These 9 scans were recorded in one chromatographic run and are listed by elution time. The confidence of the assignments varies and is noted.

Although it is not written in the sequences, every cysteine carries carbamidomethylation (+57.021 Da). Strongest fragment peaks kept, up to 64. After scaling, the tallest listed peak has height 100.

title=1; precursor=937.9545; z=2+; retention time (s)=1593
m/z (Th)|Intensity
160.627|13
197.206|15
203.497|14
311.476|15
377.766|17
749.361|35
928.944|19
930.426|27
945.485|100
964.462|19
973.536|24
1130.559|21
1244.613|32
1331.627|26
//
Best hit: TITNNSGGGQPVSMENIR (confidence 0.90)
PTMs: none
Chemical formula: C75H127N25O29S
Error: -0.4 ppm
From protein: Tyrosine phenol-lyase (tpl, A0A0D8FQH8)
Measured neutral mass: 1873.894 Da
What each peak is: 749.36 = y6, 945.49 = y8, 1130.56 = y10, 1244.61 = y12, 1331.63 = y13, 930.43 = b10, 928.94 = precursor-H2O(2+)

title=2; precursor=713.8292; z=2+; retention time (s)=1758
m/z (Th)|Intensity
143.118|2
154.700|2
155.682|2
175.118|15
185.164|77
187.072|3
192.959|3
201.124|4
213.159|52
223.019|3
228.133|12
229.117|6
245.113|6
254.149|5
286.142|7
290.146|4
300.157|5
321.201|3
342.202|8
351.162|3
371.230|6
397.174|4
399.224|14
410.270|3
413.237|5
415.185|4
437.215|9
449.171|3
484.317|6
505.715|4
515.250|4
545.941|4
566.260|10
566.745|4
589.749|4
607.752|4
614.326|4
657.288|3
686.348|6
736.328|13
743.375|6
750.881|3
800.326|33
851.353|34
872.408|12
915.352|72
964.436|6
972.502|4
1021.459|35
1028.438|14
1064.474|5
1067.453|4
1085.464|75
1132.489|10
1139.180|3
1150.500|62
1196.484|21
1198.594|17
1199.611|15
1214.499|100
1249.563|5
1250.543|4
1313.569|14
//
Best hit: IVQ[Deamidated]GIDSM[Oxidation]EFDR (confidence 0.99)
PTMs: deamidation on Q3 and oxidation on M8
Chemical formula: C60H95N15O23S
Error: -0.5 ppm
From protein: Pyruvate, phosphate dikinase (ppdK, A0A0D8FS54)
Measured neutral mass: 1425.644 Da
What each peak is: 175.12 = y1, 290.15 = y2, 437.22 = y3, 566.26 = y4, 800.33 = y6, 915.35 = y7, 1028.44 = y8, 1085.46 = y9, 1214.50 = y10, 607.75 = y10(2+), 1313.57 = y11, 657.29 = y11(2+), 213.16 = b2, 342.20 = b3, 399.22 = b4, 736.33 = y6-CH4SO, 851.35 = y7-CH4SO, 449.17 = y7-H2O(2+), 964.44 = y8-CH4SO, 505.72 = y8-H2O(2+), 1021.46 = y9-CH4SO, 1067.45 = y9-H2O, 1150.50 = y10-CH4SO, 1196.48 = y10-H2O, 1249.56 = y11-CH4SO, 185.16 = a2, 371.23 = a4, 187.07 = int Q[Deamidated]G, 201.12 = int VQ[Deamidated]-CO, 229.12 = int VQ[Deamidated], 286.14 = int VQ[Deamidated]G, 300.16 = int Q[Deamidated]GI, 415.19 = int Q[Deamidated]GID

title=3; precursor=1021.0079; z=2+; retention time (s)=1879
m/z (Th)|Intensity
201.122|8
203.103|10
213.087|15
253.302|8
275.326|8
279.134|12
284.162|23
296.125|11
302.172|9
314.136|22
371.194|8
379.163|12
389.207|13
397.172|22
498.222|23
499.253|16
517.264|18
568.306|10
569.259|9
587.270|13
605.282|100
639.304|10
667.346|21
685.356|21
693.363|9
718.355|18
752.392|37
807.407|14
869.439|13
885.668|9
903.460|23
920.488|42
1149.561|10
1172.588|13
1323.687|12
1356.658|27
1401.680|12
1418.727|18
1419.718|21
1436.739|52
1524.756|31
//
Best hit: TSLSQPAPSPTAANLPDTTTA (confidence 0.90)
PTMs: none
Chemical formula: C86H141N23O34
Error: +0.1 ppm
From protein: Periplasmic oligopeptide-binding protein (oppA, A0A0D8FXN5)
Measured neutral mass: 2040.001 Da
What each peak is: 605.28 = y6, 718.36 = y7, 903.46 = y9, 1172.59 = y12, 1356.66 = y14, 1524.76 = y16, 302.17 = b3, 389.21 = b4, 517.26 = b5, 685.36 = b7, 869.44 = b9, 1436.74 = b15, 587.27 = y6-H2O, 284.16 = b3-H2O, 371.19 = b4-H2O, 499.25 = b5-H2O, 667.35 = b7-H2O, 1418.73 = b15-H2O, 1419.72 = b15-NH3, 201.12 = int SL, 203.10 = int TT, 213.09 = int PD, 296.13 = int PDT-H2O, 314.14 = int PDT

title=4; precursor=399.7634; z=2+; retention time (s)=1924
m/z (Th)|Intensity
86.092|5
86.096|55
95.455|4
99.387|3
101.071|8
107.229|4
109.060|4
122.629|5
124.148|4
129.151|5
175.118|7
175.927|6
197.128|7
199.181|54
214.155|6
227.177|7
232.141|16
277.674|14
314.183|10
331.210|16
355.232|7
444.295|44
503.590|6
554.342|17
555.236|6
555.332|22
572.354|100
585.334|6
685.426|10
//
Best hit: LIQLVGR (confidence 0.99)
PTMs: none
Chemical formula: C36H67N11O9
Error: -0.1 ppm
From protein: Orc1-like AAA ATPase domain-containing protein (FEAC_20330, A0A0D8FSQ2)
Measured neutral mass: 797.512 Da
What each peak is: 175.12 = y1, 232.14 = y2, 331.21 = y3, 444.30 = y4, 572.35 = y5, 685.43 = y6, 227.18 = b2, 355.23 = b3, 314.18 = y3-NH3, 555.33 = y5-NH3, 199.18 = a2, 86.10 = immonium L/I, 101.07 = immonium Q

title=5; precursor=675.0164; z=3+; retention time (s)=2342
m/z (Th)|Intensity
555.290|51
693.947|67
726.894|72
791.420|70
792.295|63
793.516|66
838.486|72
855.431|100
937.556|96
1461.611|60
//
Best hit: VDVQEGSEEIVVALAEHAK (confidence 0.90)
PTMs: none
Chemical formula: C87H143N23O32
Error: +0.2 ppm
From protein: PTS-dependent dihydroxyacetone kinase, ADP-binding subunit DhaL (dhaL, A0A0D8FQG5)
Measured neutral mass: 2022.027 Da
What each peak is: 555.29 = y5, 838.49 = y8, 937.56 = y9, 726.89 = y14(2+), 791.42 = y15(2+), 855.43 = y16(2+)

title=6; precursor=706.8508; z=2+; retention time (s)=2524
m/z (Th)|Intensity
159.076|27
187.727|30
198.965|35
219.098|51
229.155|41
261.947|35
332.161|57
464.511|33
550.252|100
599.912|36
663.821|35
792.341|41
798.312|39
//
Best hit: ASLETFTLPYAAE (confidence 0.85)
PTMs: none
Chemical formula: C65H97N13O22
Error: -0.0 ppm
From protein: Putative formate dehydrogenase (FEAC_13830, A0A0D8FUU6)
Measured neutral mass: 1411.687 Da
What each peak is: 219.10 = y2, 550.25 = y5, 159.08 = b2, 332.16 = int PYA

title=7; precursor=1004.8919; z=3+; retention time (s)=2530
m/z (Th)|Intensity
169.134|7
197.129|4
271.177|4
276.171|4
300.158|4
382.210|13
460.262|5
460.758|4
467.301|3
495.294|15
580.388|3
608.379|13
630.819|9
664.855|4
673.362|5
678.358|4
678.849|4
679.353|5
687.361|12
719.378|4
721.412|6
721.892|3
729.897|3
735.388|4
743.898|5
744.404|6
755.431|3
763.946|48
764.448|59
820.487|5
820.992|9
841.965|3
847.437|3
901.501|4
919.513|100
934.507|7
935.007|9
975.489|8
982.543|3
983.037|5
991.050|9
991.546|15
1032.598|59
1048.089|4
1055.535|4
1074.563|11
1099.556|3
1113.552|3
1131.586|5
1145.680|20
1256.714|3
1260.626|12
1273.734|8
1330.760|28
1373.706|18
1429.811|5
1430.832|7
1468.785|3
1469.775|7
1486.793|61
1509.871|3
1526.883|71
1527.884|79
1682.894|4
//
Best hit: FKINSEGAQVGELLPVGQILPTSTSVSLK (confidence 0.99)
PTMs: none
Chemical formula: C135H226N34O43
Error: -0.1 ppm
From protein: Leucine-specific-binding protein (livK, A0A0D8FQH3)
Measured neutral mass: 3011.654 Da
What each peak is: 721.41 = y7, 919.51 = y9, 460.26 = y9(2+), 1032.60 = y10, 1145.68 = y11, 1273.73 = y12, 1330.76 = y13, 1429.81 = y14, 1526.88 = y15, 763.95 = y15(2+), 820.49 = y16(2+), 276.17 = b2, 719.38 = b6, 847.44 = b8, 975.49 = b9, 1074.56 = b10, 1131.59 = b11, 1260.63 = b12, 630.82 = b12(2+), 1373.71 = b13, 687.36 = b13(2+), 1486.79 = b14, 743.90 = b14(2+), 1682.89 = b16, 841.97 = b16(2+), 934.51 = b18(2+), 991.05 = b19(2+), 901.50 = y9-H2O, 1256.71 = y12-NH3, 1509.87 = y15-NH3, 755.43 = y15-NH3(2+), 678.36 = b13-H2O(2+), 678.85 = b13-NH3(2+), 1468.79 = b14-H2O, 1469.78 = b14-NH3, 735.39 = b14-NH3(2+), 982.54 = b19-NH3(2+), 169.13 = int PV-CO, 197.13 = int PV, 300.16 = int GEL, 382.21 = int PVGQ, 495.29 = int PVGQI, 608.38 = int PVGQIL, 679.35 = b13-NH3(2+) isotope, 744.40 = b14(2+) isotope, 764.45 = y15(2+) isotope, 820.99 = y16(2+) isotope, 935.01 = b18(2+) isotope, 983.04 = b19-NH3(2+) isotope, 991.55 = b19(2+) isotope, 1527.88 = y15 isotope

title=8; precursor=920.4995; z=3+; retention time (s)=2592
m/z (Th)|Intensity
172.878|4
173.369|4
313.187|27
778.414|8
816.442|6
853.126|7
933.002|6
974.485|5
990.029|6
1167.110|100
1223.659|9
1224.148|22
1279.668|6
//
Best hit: ALQLPAWNEAIGLPRPVDQQWSLR via the M+1 peak (confidence 0.60)
Measured neutral mass: 2758.477 Da (M+1 peak)
What each peak is: 933.00 = y16(2+), 990.03 = y17(2+), 1167.11 = y20(2+), 1223.66 = y21(2+), 313.19 = b3

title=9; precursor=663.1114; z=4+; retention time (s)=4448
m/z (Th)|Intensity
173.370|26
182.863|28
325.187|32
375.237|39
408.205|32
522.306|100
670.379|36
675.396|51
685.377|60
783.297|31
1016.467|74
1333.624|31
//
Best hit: NPLLDIALKLEEVALSDEYFISR via the M+1 peak (confidence 0.90)
PTMs: none
Chemical formula: C121H194N28O38
From protein: Citrate synthase (aarA, A0A0D8FWD8)
Measured neutral mass: 2648.416 Da (M+1 peak)
What each peak is: 375.24 = y3, 522.31 = y4, 685.38 = y5, 1016.47 = y8, 325.19 = b3, 675.40 = b12(2+)

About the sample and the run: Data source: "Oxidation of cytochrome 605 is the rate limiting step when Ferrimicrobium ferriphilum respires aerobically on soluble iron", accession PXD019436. Species of origin: Ferrimicrobium acidiphilum DSM 19497. The study asks which respiratory proteins let the acidophilic actinobacterium Ferrimicrobium acidiphilum oxidise extracellular ferrous iron, combining in situ absorbance kinetics on intact cells with genomic and proteomic analysis. For the proteome, a single cell pellet was digested and fractionated offline into 12 fractions, each analysed by LC-MS/MS. Conditions of this sample: strain: DSM 19497; material: cells. Proteolytic enzyme: trypsin. Fragment spectra were generated by HCD and measured on Orbitrap Fusion.